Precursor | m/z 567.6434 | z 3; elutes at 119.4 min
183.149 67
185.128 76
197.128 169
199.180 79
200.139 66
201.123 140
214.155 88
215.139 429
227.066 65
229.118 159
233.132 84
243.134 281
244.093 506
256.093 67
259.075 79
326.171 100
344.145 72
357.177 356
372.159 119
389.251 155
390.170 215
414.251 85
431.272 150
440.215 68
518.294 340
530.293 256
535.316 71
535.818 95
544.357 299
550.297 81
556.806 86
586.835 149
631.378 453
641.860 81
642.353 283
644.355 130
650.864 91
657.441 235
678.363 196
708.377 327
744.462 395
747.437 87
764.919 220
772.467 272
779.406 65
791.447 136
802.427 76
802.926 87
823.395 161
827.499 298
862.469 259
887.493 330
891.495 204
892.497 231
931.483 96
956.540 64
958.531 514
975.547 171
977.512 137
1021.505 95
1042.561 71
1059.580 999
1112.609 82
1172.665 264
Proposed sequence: TALDQITADDILQRK, 99%
Modified residues: none; Mass error: -1.2 ppm; Intensity explained: 39%; Cleavages seen: 11 of 14; Source protein: Cysteine synthase/cystathionine beta-synthase family protein (CT1921, Q8KB68); Protein positions: 326-340; Observed mass: 1699.908 Da
Identified fragments:
183.149 67 unassigned
185.128 76 unassigned
197.128 169 unassigned
199.180 79 unassigned
200.139 66 unassigned
201.123 140 unassigned
214.155 88 unassigned
215.139 429 unassigned
227.066 65 unassigned
229.118 159 unassigned
233.132 84 unassigned
243.134 281 unassigned
244.093 506 unassigned
256.093 67 unassigned
259.075 79 unassigned
326.171 100 unassigned
344.145 72 int(DDI)
357.177 356 int(LDQ)
372.159 119 unassigned
389.251 155 unassigned
390.170 215 unassigned
414.251 85 unassigned
431.272 150 y3
440.215 68 unassigned
518.294 340 unassigned
530.293 256 y9(2+)
535.316 71 unassigned
535.818 95 unassigned
544.357 299 y4
550.297 81 unassigned
556.806 86 unassigned
586.835 149 y10(2+)
631.378 453 unassigned
641.860 81 y11-H2O(2+)
642.353 283 unassigned
644.355 130 unassigned
650.864 91 y11(2+)
657.441 235 y5
678.363 196 unassigned
708.377 327 y12(2+)
744.462 395 unassigned
747.437 87 unassigned
764.919 220 y13(2+)
772.467 272 y6
779.406 65 unassigned
791.447 136 unassigned
802.427 76 unassigned
802.926 87 unassigned
823.395 161 unassigned
827.499 298 unassigned
862.469 259 unassigned
887.493 330 y7
891.495 204 unassigned
892.497 231 unassigned
931.483 96 unassigned
956.540 64 unassigned
958.531 514 y8
975.547 171 unassigned
977.512 137 unassigned
1021.505 95 unassigned
1042.561 71 y9-NH3
1059.580 999 y9
1112.609 82 unassigned
1172.665 264 y10
Apparently also in the isolation window: LEM[Oxidation]LLETLR/2 at m/z 567.32, with b2 at 243.13, y3 at 389.25, b3 at 390.17, y4 at 518.29, y5 at 631.38, y6 at 744.46, y7 at 891.50

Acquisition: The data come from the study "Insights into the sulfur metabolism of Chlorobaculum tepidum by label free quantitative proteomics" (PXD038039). The sample was sourced from Chlorobaculum tepidum TLS. Peptides were produced with trypsin as the protease. Method used for fragmentation: HCD.